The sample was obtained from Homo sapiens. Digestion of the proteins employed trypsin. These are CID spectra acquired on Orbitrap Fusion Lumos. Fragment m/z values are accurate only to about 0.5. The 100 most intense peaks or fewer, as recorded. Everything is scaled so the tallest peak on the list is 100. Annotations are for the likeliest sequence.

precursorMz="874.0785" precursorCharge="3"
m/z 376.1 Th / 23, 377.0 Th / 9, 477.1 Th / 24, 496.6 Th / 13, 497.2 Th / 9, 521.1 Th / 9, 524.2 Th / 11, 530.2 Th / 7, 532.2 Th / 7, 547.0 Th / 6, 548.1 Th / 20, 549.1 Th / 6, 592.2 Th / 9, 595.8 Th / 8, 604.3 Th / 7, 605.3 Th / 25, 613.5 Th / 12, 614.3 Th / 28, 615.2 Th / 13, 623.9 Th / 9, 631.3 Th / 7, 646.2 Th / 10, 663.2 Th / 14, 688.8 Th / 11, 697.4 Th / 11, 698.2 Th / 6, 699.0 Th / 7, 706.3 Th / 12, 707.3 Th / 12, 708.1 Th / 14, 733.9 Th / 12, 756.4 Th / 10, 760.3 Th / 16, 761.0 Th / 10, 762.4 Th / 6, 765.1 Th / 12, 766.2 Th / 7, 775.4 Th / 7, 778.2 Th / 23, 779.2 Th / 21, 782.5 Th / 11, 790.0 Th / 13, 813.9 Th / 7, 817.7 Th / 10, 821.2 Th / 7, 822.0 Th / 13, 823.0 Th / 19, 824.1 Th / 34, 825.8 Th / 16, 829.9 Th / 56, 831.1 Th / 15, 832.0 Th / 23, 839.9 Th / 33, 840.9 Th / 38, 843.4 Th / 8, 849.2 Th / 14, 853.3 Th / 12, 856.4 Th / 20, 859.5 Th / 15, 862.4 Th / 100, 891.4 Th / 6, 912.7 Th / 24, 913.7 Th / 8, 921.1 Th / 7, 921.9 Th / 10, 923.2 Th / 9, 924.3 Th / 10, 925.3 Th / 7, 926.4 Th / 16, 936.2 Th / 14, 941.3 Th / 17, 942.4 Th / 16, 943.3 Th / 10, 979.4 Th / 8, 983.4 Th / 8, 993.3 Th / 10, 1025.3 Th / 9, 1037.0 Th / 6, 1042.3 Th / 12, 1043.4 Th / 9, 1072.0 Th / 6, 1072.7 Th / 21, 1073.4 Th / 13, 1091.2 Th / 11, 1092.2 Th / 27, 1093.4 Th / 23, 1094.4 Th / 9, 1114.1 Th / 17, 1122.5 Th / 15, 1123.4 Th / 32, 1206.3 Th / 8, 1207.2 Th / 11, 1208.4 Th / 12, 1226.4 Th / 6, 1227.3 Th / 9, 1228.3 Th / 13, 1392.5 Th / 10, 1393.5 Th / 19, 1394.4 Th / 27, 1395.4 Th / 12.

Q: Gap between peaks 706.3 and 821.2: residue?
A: Gap 114.9: aspartate (D), residue mass 115.0.

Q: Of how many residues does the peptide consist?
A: It contains 19 residues.

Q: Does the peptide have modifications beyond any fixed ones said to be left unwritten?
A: Yes - a TMT 6/10/11-plex tag on the N-terminus and a TMT 6/10/11-plex tag on K19.

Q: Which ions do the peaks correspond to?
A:
m/z 376.1: y1 +K[TMT6plex]
m/z 477.1: y2 +T
m/z 548.1: y3 +A
m/z 663.2: y4 +D
m/z 778.2: y5 +D
m/z 941.3: y6 +Y
m/z 1042.3: y7 +T
m/z 1228.3: y8 +W
m/z 843.4: y13^2
m/z 521.1: b2 +[TMT6plex]-QY
m/z 592.2: b3 +A
m/z 706.3: b4 +N
m/z 821.2: b5 +D
m/z 1392.5: b11
m/z 839.9: b13^2 +WT
m/z 921.9: b14^2 +Y
m/z 979.4: b15^2 +D
m/z 1037.0: b16^2 +D
m/z 530.2: y3-H2O
m/z 646.2: y4-NH3
m/z 760.3: y5-H2O
m/z 924.3: y6-NH3
m/z 1025.3: y7-NH3
m/z 891.4: y14-H2O^2
m/z 1073.4: b8-H2O
m/z 377.0: y1 13C
m/z 549.1: y3 13C
m/z 925.3: y6-NH3 13C
m/z 1043.4: y7 13C

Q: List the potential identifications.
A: [TMT6plex]-QYANDNGVDGEWTYDDATK[TMT6plex]
Assignment confidence: 99%
Other candidates: none

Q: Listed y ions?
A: y1, y2, y3, y4, y5, y6, y7, y8 and y13.